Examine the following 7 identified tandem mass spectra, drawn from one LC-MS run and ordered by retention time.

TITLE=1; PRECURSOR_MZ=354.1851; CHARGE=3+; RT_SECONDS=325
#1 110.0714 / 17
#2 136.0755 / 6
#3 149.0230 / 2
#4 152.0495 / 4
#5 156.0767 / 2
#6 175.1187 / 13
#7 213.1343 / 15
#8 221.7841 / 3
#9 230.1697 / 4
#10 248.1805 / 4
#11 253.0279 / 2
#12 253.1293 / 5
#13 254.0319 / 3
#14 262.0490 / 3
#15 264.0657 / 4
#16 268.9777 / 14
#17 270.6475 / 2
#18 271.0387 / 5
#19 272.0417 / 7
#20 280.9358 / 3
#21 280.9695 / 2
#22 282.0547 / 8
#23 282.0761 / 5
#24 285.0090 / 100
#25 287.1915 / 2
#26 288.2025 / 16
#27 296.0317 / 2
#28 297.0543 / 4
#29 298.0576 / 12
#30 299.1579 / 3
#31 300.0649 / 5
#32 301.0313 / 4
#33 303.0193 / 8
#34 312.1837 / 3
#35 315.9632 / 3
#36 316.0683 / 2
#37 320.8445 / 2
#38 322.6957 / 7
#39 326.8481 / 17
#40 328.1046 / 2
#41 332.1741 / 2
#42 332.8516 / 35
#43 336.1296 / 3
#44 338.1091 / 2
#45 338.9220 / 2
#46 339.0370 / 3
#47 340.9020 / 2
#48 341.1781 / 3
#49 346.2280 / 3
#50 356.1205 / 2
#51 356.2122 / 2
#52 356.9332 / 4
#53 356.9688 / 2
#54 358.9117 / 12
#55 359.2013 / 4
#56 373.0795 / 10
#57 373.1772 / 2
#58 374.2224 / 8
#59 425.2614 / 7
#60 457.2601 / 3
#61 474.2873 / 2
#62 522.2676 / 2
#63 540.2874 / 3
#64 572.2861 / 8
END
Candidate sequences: {"(+229.16)-GSM(+15.99)DHIR": 0.99}
Identified fragments: 110.0714: immonium H; 175.1187: y1; 213.1343: y3^2+; 230.1697: whole tag; 270.6475: y4^2+; 287.1915: b1; 288.2025: y2; 332.8516: p-CH4SO^3+; 346.2280: a2; 356.2122: b2-H2O; 374.2224: b2; 425.2614: y3; 457.2601: b3-CH4SO; 540.2874: y4; 572.2861: b4-CH4SO

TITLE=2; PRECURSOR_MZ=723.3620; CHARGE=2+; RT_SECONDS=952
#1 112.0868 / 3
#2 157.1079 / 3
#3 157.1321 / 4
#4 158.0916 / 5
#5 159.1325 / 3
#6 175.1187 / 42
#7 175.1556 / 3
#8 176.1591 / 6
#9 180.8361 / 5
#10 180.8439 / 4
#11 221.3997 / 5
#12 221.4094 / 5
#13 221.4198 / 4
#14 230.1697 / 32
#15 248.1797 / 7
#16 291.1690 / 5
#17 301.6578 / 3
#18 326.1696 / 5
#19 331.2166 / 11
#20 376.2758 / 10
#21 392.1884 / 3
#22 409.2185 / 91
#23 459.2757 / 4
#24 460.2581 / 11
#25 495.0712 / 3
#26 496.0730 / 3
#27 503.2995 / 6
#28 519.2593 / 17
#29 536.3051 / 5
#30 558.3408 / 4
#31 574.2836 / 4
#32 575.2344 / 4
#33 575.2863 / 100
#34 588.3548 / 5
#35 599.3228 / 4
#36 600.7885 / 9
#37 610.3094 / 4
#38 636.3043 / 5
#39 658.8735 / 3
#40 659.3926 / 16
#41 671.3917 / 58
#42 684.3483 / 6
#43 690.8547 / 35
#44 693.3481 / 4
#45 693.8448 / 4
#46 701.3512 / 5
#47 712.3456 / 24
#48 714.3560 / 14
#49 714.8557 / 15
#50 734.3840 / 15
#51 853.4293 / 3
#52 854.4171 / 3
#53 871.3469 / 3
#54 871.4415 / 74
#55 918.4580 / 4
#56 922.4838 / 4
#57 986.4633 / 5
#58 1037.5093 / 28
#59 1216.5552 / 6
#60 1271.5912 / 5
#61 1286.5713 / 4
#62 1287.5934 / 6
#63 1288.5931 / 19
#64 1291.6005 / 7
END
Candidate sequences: {"(+229.16)-TEDHPLDYAR": 0.90}
Identified fragments: 112.0868: immonium R-NH3; 157.1079: y1-H2O; 158.0916: y1-NH3; 175.1187: y1; 230.1697: whole tag; 326.1696: int PLD; 331.2166: b1; 392.1884: y3-NH3; 409.2185: y3; 460.2581: b2; 519.2593: b7^2+; 575.2863: b3; 600.7885: b8^2+; 636.3043: b9^2+; 684.3483: a4; 712.3456: b4; 714.3560: p-H2O^2+; 714.8557: p-NH3^2+; 734.3840: y6; 853.4293: y7-H2O; 854.4171: y7-NH3; 871.4415: y7; 922.4838: b6; 986.4633: y8; 1037.5093: b7

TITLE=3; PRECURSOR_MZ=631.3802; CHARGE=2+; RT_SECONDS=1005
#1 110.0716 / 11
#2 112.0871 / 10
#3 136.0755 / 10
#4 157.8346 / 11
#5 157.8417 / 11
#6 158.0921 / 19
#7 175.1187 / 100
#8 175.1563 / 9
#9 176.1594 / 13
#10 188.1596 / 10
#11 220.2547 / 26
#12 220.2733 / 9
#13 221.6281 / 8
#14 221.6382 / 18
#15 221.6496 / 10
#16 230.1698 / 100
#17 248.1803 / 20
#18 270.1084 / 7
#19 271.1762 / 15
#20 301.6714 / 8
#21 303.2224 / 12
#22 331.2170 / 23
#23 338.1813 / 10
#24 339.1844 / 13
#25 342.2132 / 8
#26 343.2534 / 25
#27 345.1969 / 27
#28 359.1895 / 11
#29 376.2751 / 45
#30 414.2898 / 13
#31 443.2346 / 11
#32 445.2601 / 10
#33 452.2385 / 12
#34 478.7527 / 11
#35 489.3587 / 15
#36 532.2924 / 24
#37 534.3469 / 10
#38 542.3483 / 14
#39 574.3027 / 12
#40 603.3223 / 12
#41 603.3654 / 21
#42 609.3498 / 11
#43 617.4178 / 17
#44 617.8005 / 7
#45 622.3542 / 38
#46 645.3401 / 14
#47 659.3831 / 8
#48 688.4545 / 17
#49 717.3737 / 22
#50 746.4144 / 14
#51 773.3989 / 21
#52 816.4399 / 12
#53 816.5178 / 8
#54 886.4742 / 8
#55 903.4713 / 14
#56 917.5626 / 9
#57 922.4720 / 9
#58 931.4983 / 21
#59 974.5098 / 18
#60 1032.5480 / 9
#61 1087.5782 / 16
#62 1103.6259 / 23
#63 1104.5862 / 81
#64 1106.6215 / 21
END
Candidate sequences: {"(+229.16)-DTQAQIK(+229.16)": 0.99}
Identified fragments: 230.1698: whole tag; 345.1969: b1; 376.2751: y1; 489.3587: y2; 574.3027: b3; 617.4178: y3; 645.3401: b4; 688.4545: y4; 773.3989: b5; 816.5178: y5; 886.4742: b6; 917.5626: y6

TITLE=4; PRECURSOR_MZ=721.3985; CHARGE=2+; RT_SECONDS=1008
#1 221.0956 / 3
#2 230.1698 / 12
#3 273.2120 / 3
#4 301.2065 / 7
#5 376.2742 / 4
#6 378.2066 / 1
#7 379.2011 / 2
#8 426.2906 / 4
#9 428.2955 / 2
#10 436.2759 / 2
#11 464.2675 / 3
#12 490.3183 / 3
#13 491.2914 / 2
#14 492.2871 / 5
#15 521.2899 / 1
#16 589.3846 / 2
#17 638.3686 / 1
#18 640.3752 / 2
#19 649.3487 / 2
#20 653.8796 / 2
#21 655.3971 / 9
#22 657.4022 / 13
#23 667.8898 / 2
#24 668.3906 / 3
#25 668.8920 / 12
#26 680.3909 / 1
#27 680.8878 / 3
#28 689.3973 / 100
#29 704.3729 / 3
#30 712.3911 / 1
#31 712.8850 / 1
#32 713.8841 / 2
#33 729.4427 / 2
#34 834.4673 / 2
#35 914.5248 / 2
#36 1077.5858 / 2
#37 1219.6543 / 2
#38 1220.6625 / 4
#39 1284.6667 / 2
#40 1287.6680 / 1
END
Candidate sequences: {"(+229.16)-AYGQGM(+15.99)VNK(+229.16)": 0.90}
Identified fragments: 230.1698: whole tag; 273.2120: a1; 301.2065: b1; 376.2742: y1; 436.2759: a2; 464.2675: b2; 490.3183: y2; 521.2899: b3; 589.3846: y3; 649.3487: b4; 689.3973: p-CH4SO^2+; 712.3911: p-H2O^2+; 712.8850: p-NH3^2+; 729.4427: y5-CH4SO; 914.5248: y7-CH4SO; 1077.5858: y8-CH4SO

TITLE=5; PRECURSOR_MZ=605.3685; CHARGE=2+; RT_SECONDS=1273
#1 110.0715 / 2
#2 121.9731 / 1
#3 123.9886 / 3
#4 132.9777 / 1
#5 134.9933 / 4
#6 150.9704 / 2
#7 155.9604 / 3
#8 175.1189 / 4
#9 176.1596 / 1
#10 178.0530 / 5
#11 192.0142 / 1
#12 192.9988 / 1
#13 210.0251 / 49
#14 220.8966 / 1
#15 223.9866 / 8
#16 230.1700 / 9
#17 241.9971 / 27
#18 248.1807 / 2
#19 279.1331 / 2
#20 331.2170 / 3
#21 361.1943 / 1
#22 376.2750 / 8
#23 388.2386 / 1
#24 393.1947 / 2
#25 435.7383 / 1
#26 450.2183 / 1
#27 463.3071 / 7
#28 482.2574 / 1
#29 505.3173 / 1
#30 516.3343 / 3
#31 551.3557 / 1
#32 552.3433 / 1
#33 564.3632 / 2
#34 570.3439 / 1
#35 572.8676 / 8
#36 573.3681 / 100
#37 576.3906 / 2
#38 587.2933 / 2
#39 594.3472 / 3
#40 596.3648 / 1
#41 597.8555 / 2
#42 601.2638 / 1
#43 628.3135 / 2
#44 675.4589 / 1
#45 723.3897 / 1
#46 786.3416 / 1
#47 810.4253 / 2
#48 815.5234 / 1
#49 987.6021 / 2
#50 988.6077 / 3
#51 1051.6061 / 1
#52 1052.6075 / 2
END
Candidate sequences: {"(+229.16)-TGM(+15.99)VISK(+229.16)": 0.90}
Identified fragments: 230.1700: whole tag; 331.2170: b1; 376.2750: y1; 388.2386: b2; 463.3071: y2; 570.3439: b4-CH4SO; 573.3681: p-CH4SO^2+; 576.3906: y3; 596.3648: p-H2O^2+; 675.4589: y4

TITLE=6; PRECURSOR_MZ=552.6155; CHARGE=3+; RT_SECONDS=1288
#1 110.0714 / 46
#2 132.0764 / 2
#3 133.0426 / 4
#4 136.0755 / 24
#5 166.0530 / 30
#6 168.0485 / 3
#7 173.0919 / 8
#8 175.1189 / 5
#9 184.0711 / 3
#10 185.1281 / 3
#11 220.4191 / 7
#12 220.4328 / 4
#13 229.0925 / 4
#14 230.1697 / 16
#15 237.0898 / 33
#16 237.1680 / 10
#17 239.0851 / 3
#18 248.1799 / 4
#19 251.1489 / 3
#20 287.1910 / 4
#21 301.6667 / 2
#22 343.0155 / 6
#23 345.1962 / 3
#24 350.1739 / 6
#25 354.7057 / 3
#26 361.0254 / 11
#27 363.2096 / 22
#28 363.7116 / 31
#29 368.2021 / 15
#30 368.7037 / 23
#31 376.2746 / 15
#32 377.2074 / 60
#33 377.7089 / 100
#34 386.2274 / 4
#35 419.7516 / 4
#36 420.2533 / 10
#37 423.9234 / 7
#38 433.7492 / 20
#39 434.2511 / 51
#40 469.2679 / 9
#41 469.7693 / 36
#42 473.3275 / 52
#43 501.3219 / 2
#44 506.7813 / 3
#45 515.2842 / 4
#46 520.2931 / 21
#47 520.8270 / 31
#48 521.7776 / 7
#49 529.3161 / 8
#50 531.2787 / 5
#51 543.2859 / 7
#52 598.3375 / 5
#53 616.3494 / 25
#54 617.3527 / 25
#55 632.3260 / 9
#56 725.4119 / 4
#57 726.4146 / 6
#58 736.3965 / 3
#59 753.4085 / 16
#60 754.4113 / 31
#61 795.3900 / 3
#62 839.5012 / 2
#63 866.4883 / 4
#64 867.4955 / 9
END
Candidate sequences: {"(+229.16)-GPM(+15.99)TYNNC(+57.02)PK(+229.16)": 0.90}
Identified fragments: 133.0426: immonium C(cam); 136.0755: immonium Y; 230.1697: whole tag; 237.1680: y2^2+; 287.1910: b1; 376.2746: y1; 473.3275: y2; 531.2787: b3; 632.3260: b4; 795.3900: b5

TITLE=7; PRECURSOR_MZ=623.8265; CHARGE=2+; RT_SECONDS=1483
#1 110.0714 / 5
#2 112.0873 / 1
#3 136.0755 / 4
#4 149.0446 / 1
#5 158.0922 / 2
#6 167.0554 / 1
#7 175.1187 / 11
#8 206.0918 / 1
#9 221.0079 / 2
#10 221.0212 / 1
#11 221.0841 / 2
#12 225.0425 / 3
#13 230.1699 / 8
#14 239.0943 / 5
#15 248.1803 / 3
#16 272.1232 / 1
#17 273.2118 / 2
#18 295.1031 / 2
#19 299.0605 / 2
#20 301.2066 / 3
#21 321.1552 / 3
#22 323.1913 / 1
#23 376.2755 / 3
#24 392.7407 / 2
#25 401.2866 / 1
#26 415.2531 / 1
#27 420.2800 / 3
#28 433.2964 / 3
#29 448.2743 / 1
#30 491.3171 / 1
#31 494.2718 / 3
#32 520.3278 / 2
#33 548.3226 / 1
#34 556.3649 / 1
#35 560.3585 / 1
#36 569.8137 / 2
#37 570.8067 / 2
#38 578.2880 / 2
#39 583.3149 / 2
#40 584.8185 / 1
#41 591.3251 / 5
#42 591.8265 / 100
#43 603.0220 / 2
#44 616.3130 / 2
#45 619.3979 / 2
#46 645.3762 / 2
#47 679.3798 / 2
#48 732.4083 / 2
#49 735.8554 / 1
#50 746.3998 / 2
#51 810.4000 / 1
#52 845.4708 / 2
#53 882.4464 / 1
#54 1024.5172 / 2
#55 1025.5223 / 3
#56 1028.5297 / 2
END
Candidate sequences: {"(+229.16)-AFNTM(+15.99)VYR": 0.90}
Identified fragments: 112.0873: immonium R-NH3; 136.0755: immonium Y; 158.0922: y1-NH3; 175.1187: y1; 230.1699: whole tag; 273.2118: a1; 301.2066: b1; 321.1552: y2-NH3; 420.2800: a2; 448.2743: b2; 591.8265: p-CH4SO^2+; 746.3998: b5-CH4SO; 810.4000: b5; 845.4708: b6-CH4SO; 882.4464: y7-CH4SO

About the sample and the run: Species of origin: Oceanidesulfovibrio marinus. Sample conditions: run type: fraction series; strain: CS1; material: cells. Digestion of the proteins employed trypsin. Fragment spectra were generated by HCD and measured on Q Exactive Plus.